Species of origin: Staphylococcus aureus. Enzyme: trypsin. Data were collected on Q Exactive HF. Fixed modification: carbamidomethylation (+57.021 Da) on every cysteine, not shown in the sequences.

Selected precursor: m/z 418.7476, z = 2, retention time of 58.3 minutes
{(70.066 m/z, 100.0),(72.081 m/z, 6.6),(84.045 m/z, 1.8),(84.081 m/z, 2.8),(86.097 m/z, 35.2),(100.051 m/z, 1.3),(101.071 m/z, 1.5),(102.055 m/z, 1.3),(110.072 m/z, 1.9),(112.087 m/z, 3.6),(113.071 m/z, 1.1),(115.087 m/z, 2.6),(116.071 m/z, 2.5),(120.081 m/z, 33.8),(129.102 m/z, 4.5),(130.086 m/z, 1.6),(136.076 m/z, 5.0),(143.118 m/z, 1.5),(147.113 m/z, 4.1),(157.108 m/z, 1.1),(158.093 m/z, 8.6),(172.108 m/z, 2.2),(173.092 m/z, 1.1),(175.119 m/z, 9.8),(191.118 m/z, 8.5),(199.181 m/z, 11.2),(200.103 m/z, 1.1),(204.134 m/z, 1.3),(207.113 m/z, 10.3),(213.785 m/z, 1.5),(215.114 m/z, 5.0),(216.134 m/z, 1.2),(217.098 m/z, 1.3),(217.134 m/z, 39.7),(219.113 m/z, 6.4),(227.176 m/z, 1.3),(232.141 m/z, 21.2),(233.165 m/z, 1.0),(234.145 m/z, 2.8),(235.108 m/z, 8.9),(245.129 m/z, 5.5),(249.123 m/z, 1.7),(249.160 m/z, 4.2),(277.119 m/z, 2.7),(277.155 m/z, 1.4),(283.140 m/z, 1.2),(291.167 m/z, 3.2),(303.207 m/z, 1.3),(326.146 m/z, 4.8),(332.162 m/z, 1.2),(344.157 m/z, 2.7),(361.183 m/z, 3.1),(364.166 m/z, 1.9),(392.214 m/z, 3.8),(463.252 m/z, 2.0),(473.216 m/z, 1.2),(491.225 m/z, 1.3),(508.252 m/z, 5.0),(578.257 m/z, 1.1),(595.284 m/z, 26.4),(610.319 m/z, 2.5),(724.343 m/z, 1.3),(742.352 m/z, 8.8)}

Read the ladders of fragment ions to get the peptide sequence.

The precursor is at m/z 418.7476, its charge is 2+, and its neutral mass is 835.481 Da.

y-ion ladder, read starting at the C-terminus, from H2O plus a proton (19.018):
y1 147.113: +128.095 = K
y2 234.145: +87.032 = S
y3 291.167: +57.022 = G
y4 392.214: +101.047 = T
y5 463.252: +71.038 = A
y6 610.319: +147.067 = F
Last y -> MH+ (whole peptide): 226.17 = possibly L/I + L/I

So far the sequence reads [gap 226.17]FATGSK, with masses in place of the unread parts.

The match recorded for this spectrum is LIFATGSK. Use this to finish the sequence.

Gap 226.17 -> LI (226.168)
Calculated mass 835.480 Da; observed 835.481 Da.

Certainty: high
Annotated peaks: 86.097 = Imm-L/I | 120.081 = Imm-F | 199.181 = a2 | 129.102 = y1-H2O | 147.113 = y1 | 392.214 = y4 | 291.167 = y3 | 84.081 = Imm-K-NH3 | 234.145 = y2 | 610.319 = y6 | 463.252 = y5 | 130.086 = y1-NH3 | 227.176 = b2 | 216.134 = y2-H2O